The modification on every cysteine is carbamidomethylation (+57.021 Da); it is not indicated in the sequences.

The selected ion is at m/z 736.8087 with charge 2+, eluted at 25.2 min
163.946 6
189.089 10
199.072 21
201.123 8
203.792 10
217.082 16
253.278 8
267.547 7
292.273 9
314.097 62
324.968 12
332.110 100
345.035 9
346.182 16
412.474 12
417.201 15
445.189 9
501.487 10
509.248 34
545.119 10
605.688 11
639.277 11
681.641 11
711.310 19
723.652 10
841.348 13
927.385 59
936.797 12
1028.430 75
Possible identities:
1. DTDITSESDYGNR - near certain, 99%
Mods: none | Theoretical neutral mass: 1471.6063 Da | Precursor error: -2.3 ppm | Intensity explained: 72% | Backbone bonds with an ion: 7 of 12 | Species: Homo sapiens | Precursor neutral mass: 1471.603 Da
Assigned peaks:
332.110	b3
1028.430	y9
314.097	b3-H2O
927.385	y8
509.248	y4
199.072	b2-H2O
711.310	y6
217.082	b2
346.182	y3
417.201	a4
189.089	a2
445.189	b4

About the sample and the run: The biological material was derived from Homo sapiens. enzyme=trypsin. The method of fragmentation was HCD.